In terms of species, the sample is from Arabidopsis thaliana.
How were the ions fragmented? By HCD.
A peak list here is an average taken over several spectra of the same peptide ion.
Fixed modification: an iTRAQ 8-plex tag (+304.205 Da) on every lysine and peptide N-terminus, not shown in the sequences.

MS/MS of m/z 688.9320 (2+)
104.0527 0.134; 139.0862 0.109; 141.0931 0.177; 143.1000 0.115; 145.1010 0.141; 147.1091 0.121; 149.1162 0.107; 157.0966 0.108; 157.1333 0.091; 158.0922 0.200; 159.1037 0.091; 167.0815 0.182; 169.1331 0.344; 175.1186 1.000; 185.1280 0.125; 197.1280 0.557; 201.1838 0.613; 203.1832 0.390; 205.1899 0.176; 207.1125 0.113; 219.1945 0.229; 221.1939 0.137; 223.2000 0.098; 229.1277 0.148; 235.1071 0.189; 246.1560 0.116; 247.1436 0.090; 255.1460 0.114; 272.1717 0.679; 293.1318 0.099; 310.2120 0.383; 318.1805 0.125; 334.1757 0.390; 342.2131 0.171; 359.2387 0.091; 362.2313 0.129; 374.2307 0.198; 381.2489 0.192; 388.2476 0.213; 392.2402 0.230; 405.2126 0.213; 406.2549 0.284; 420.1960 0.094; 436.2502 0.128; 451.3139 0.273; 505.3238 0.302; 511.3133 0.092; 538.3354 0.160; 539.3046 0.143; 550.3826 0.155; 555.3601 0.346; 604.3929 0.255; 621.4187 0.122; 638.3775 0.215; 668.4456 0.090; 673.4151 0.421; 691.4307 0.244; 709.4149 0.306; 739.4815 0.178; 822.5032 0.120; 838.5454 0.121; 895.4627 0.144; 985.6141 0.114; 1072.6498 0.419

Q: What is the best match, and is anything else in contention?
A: SFVALPVIAR
Probability: 0.99

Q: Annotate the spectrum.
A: 175.1186 [y1]; 310.2120 [LPV internal]; 555.3601 [y5]; 709.4149 [b4]; 392.2402 [b1]; 638.3775 [b3]; 158.0922 [y1-NH3]; 381.2489 [VALP internal]; 739.4815 [y7]; 342.2131 [y3-NH3]; 538.3354 [y5-NH3]; 229.1277 [y2-NH3]; 539.3046 [b2]; 318.1805 [FVA internal]; 838.5454 [y8]; 822.5032 [b5]; 246.1560 [y2]; 985.6141 [y9]; 511.3133 [a2]; 359.2387 [y3]; 668.4456 [y6]